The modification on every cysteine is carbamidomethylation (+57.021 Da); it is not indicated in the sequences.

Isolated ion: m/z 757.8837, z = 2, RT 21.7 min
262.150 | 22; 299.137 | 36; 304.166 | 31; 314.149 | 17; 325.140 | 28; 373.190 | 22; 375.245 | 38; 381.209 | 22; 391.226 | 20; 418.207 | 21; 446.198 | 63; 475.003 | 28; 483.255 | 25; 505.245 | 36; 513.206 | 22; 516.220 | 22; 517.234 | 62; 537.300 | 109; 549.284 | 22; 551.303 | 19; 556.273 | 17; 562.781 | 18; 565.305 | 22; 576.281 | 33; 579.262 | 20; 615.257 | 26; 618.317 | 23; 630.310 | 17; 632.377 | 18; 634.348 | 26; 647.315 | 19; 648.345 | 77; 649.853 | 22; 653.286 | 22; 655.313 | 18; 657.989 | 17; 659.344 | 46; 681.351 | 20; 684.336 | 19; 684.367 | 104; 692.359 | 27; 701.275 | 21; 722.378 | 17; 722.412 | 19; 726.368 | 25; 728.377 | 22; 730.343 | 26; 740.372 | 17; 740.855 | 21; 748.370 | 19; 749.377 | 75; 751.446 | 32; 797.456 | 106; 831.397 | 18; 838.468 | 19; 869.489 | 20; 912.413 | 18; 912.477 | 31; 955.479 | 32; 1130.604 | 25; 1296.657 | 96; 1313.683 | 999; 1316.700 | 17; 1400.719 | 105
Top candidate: NSPSFNALFYLNK
Estimated confidence: 99%
Elemental formula: C71H103N17O20 | Precursor error: -2.4 ppm | Explained intensity: 59% | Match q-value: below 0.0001 | Protein: Signal recognition particle receptor subunit alpha homolog (SRP101, P32916) | Organism: Saccharomyces cerevisiae | Observed mass: 1513.753 Da | Order taken from the database: F5-A7, Y10-K13
Peak annotations:
537.300: y4
684.367: y5
797.456: y6
565.305: y9^2
1313.683: y11
1400.719: y12
299.137: b3
831.397: b8
483.255: y8-NH3^2
1296.657: y11-NH3
648.345: y11-H2O^2
692.359: y12-NH3^2
749.377: precursor-NH3^2

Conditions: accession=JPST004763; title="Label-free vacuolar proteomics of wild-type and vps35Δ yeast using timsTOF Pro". The specimen is from Saccharomyces cerevisiae. Sample conditions: strain: BY4741; material: isolated vacuoles; genotype: vps35 deletion; time: stationary phase. Digestion: trypsin. Measurements were performed with timsTOF Pro as the instrument.